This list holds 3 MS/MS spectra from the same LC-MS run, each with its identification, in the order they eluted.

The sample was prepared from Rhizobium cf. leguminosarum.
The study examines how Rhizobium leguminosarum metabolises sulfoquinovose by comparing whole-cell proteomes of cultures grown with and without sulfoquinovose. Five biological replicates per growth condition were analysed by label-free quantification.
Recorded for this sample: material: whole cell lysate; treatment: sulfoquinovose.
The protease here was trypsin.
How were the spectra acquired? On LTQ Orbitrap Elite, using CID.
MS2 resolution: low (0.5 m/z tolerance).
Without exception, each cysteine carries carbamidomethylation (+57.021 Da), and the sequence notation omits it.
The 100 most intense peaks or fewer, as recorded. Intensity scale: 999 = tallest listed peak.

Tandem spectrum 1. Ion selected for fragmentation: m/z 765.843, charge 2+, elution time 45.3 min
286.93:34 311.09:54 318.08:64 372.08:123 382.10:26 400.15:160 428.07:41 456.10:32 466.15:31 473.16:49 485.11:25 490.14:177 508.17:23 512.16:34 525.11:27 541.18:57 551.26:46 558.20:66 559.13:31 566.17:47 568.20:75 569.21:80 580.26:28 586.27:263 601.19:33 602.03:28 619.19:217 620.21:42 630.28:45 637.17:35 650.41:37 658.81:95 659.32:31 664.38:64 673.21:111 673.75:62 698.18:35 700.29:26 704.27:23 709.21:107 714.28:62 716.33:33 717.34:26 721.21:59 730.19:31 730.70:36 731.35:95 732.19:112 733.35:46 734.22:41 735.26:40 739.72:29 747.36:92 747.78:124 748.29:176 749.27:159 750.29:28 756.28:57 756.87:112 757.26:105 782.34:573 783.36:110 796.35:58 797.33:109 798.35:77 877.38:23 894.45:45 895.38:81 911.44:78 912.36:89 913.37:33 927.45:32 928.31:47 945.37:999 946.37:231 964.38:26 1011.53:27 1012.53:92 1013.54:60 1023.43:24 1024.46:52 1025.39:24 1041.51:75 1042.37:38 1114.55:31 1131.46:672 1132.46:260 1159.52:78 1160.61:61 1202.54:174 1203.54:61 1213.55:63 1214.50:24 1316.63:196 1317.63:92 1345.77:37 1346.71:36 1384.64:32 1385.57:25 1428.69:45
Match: LTNAWYYEGN(+0.98)GNK
Probability correct: 98%
Also possible: -
Interpreted peaks: y3 +GNK 318.08; y5 +GN(+0.98) 490.14; y6 +E 619.19; y7 +Y 782.34; y8 +Y 945.37; y9 +W 1131.46; y10 +A 1202.54; y11 +N 1316.63; y11^2 658.81; y12^2 +T 709.21; b4 400.15; b5 +W 586.27; b7 +YY 912.36; b8 +E 1041.51; b10 +GN(+0.98) 1213.55; b12 +GN 1384.64; y6-H2O 601.19; y8-H2O 927.45; y8-NH3 928.31; b3-H2O 311.09; b4-H2O 382.10; b5-H2O 568.20; b5-NH3 569.21; b6-H2O 731.35; b7-H2O 894.45; b7-NH3 895.38; b8-H2O 1023.43; b8-NH3 1024.46; a5 558.20; precursor-H2O^2 756.87; y6 M+1 620.21; y7 M+1 783.36; b7 M+1 913.37; y8 M+1 946.37; b8-NH3 M+1 1025.39; b8 M+1 1042.37; y9 M+1 1132.46; y10 M+1 1203.54; b10 M+1 1214.50; y11 M+1 1317.63; b12 M+1 1385.57

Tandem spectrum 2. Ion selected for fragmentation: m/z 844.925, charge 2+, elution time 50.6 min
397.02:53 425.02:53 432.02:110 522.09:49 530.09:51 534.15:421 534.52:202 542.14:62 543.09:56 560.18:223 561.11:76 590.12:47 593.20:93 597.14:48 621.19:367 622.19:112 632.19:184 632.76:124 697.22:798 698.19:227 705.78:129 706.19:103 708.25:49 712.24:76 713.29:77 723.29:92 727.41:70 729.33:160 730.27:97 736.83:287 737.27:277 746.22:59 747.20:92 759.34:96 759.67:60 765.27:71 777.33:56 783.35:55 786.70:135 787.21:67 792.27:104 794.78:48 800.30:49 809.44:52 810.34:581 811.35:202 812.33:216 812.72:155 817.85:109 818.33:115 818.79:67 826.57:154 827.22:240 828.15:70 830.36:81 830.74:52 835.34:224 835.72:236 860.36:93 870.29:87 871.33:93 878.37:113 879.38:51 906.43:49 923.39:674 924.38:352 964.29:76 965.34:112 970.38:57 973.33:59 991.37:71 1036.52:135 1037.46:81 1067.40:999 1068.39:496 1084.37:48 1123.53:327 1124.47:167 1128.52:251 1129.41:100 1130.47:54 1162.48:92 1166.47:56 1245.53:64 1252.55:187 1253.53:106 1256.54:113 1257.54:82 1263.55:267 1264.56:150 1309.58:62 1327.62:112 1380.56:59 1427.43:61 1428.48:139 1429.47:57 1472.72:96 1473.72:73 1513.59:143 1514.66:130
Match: SQGYESILLHQAADR isolated at M+1
Probability correct: 99%
Also possible: -
Interpreted peaks: y4 432.02; y5 +Q 560.18; y6 +H 697.22; y7 +L 810.34; y8 +L 923.39; y9 +I 1036.52; y10 +S 1123.53; y11 +E 1252.55; y12^2 +Y 708.25; y13 +G 1472.72; y13^2 736.83; b7 765.27; b8 +L 878.37; b9 +L 991.37; b10 +H 1128.52; b11 +Q 1256.54; b12 +A 1327.62; b14 +AD 1513.59; y5-H2O 542.14; y8-NH3 906.43; b7-H2O 747.20; b8-H2O 860.36; b9-H2O 973.33; b12-H2O 1309.58; b13-H2O 1380.56; precursor-H2O^2 835.34; y5 M+1 561.11; y6 M+1 698.19; y7 M+1 811.35; b8 M+1 879.38; y8 M+1 924.38; y9 M+1 1037.46; y10 M+1 1124.47; b10 M+1 1129.41; y11 M+1 1253.53; b11 M+1 1257.54; y13 M+1 1473.72; b14 M+1 1514.66

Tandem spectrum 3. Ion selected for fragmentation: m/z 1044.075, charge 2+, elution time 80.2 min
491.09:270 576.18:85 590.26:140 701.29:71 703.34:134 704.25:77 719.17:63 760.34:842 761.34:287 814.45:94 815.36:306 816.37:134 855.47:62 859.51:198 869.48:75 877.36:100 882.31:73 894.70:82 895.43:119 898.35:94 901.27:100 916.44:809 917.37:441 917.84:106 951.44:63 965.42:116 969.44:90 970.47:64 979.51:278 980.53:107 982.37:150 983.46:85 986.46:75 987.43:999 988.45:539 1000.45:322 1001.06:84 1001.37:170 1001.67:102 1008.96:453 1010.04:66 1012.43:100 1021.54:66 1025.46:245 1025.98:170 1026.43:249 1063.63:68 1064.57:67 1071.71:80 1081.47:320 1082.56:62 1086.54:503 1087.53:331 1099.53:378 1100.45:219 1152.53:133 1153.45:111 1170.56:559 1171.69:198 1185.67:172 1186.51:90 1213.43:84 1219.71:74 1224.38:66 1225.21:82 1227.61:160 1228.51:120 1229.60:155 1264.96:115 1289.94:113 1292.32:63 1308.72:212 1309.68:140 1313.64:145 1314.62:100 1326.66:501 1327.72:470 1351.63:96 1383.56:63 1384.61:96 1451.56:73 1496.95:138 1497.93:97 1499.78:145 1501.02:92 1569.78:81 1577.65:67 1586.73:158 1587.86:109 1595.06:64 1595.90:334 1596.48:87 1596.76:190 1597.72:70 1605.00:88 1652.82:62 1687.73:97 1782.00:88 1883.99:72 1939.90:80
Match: ALITTSGEQVVAGVGLVGETGK isolated at M+1
Probability correct: 99%
Also possible: -
Interpreted peaks: y5 491.09; y6 +V 590.26; y7 +L 703.34; y8 +G 760.34; y9 +V 859.51; y10 +G 916.44; y11 +A 987.43; y12 +V 1086.54; y13 +V 1185.67; y14 +Q 1313.64; y16 +GE 1499.78; y17 +S 1586.73; y18 +T 1687.73; y20^2 +IT 951.44; b9 901.27; b10 +V 1000.45; b11 +V 1099.53; b12 +A 1170.56; b13 +G 1227.61; b14 +V 1326.66; b15 +G 1383.56; b17 +LV 1595.90; b18 +G 1652.82; b19 +E 1782.00; b21 +TG 1939.90; y11-H2O 969.44; y17-NH3 1569.78; y20-H2O 1883.99; b10-H2O 982.37; b11-H2O 1081.47; b12-H2O 1152.53; b14-H2O 1308.72; y7 M+1 704.25; y8 M+1 761.34; y10 M+1 917.37; y11 M+1 988.45; y12 M+1 1087.53; b11 M+1 1100.45; b12-H2O M+1 1153.45; b12 M+1 1171.69; y13 M+1 1186.51; b13 M+1 1228.51; b14-H2O M+1 1309.68; y14 M+1 1314.62; b14 M+1 1327.72; y17 M+1 1587.86